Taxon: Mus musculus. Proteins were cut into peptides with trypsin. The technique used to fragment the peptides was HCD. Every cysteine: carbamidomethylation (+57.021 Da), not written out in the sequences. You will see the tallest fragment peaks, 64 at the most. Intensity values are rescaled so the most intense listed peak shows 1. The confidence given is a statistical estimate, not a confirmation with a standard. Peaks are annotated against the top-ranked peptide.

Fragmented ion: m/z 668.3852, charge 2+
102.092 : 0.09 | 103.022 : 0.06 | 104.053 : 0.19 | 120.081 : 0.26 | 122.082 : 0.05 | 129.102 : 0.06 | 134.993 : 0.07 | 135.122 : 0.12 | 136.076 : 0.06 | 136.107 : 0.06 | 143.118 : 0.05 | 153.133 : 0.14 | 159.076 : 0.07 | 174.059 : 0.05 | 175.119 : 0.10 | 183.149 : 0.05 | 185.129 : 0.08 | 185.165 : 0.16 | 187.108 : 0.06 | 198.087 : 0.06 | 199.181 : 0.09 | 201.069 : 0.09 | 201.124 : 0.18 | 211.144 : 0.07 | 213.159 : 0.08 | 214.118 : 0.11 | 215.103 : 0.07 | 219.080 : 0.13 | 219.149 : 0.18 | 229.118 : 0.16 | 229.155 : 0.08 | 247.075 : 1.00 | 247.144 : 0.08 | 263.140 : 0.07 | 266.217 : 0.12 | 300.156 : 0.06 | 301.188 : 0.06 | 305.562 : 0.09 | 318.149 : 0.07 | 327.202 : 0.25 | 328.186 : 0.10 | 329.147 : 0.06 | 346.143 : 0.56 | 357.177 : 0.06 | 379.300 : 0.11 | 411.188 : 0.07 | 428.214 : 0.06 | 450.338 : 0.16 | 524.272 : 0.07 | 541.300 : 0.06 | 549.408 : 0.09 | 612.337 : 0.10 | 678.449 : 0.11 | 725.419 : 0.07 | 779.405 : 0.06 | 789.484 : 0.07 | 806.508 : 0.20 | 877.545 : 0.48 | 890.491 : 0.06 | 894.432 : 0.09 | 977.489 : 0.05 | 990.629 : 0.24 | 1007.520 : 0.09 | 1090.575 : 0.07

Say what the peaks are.
imm. M = 104.053; y1-H2O = 135.122; y1-NH3 = 136.107; y1 = 153.133; int LA = 185.129; int VL-CO = 185.165; int DV-CO = 187.108; int EV-CO = 201.124; int VL = 213.159; int DV = 215.103; a2 = 219.080; int EV = 229.118; b2 = 247.075; y2 = 266.217; int EVA = 300.156; a3 = 318.149; int DVL = 328.186; int AQE = 329.147; b3 = 346.143; int QEV = 357.177; y3 = 379.300; int AQEV = 428.214; y4 = 450.338; y5 = 549.408; y6 = 678.449; y7-NH3 = 789.484; y7 = 806.508; y8 = 877.545; y9 = 990.629

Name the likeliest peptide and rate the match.
MDVLAQEVALLK[Label:13C(6)] [0.99]

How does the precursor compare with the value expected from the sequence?
The calculated value is m/z 668.3860, and the resulting error is -1.2 ppm.

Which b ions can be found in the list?
b2 and b3.

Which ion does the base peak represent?
The ion observed at m/z 247.075 is b2. It represents the first 2 residues (MD), charge 1+.

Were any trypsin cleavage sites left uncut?
There are none.